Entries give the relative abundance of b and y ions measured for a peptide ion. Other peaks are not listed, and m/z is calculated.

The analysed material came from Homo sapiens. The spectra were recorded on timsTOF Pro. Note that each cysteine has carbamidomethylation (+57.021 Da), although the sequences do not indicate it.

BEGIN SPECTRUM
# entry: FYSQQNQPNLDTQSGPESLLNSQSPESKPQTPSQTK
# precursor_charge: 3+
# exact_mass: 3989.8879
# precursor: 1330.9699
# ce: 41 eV
# mz	Abund	annotation
560.304	827	y5
654.288	634	b5
661.352	408	y6
768.331	591	b6
771.892	784	y14++
872.429	999	y16++
886.463	655	y8
896.390	795	b7
1220.569	591	b10
1328.657	462	y25++
1335.596	472	b11
1548.260	397	y29++
END SPECTRUM

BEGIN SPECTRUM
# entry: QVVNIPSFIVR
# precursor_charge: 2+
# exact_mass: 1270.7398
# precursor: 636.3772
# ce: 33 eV
# mz	Abund	annotation
228.134	283	b2
327.203	191	b3
387.271	146	y3
441.246	146	b4
534.340	168	y4
554.330	73	b5
621.372	149	y5
718.425	999	y6
831.509	208	y7
945.552	331	y8
1044.620	227	y9
1143.688	208	y10
END SPECTRUM

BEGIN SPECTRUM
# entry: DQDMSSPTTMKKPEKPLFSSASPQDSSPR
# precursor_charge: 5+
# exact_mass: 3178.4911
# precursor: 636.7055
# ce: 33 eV
# mz	Abund	annotation
359.204	449	y3
393.691	542	y7++
561.263	525	y5
689.321	576	y6
786.374	999	y7
873.406	847	y8
END SPECTRUM

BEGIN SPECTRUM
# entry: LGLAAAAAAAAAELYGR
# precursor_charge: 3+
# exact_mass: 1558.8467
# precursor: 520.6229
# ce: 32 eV
# mz	Abund	annotation
395.204	791	y3
497.308	625	b6
508.288	799	y4
568.345	487	b7
637.330	165	y5
779.405	539	y7
781.457	382	b10
850.442	999	y8
END SPECTRUM

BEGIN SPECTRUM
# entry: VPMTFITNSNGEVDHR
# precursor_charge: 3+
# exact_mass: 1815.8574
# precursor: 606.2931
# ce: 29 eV
# mz	Abund	annotation
312.178	632	y2
356.672	390	y6++
413.694	570	y7++
427.205	203	y3
429.217	350	b4
457.210	564	y8++
526.273	435	y4
564.755	514	y10++
576.285	344	b5
621.297	598	y11++
655.316	282	y5
689.369	722	b6
694.831	299	y12++
712.337	999	y6
745.355	531	y13++
790.417	491	b7
810.875	525	y14++
826.380	429	y7
859.402	135	y15++
913.412	356	y8
1027.455	141	y9
1128.503	192	y10
1162.556	51	b11
1241.587	260	y11
1291.599	203	b12
END SPECTRUM

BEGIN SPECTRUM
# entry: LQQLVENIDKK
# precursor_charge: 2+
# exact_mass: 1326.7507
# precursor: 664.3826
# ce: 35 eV
# mz	Abund	annotation
370.208	858	b3
503.319	343	y4
617.362	616	y5
746.404	999	y6
845.473	717	y7
958.557	726	y8
1086.615	636	y9
END SPECTRUM

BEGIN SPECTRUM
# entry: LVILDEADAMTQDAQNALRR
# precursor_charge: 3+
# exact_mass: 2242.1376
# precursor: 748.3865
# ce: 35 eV
# mz	Abund	annotation
213.160	317	b2
326.244	354	b3
439.328	271	b4
472.257	181	y8++
515.341	251	y4
536.286	49	y9++
586.810	350	y10++
652.330	263	y11++
683.397	333	b6
687.849	481	y12++
745.362	358	y13++
780.881	370	y14++
828.480	251	y7
845.402	621	y15++
869.461	226	b8
902.916	892	y16++
943.507	366	y8
959.458	456	y17++
1016.000	999	y18++
1065.534	337	y19++
1071.565	275	y9
END SPECTRUM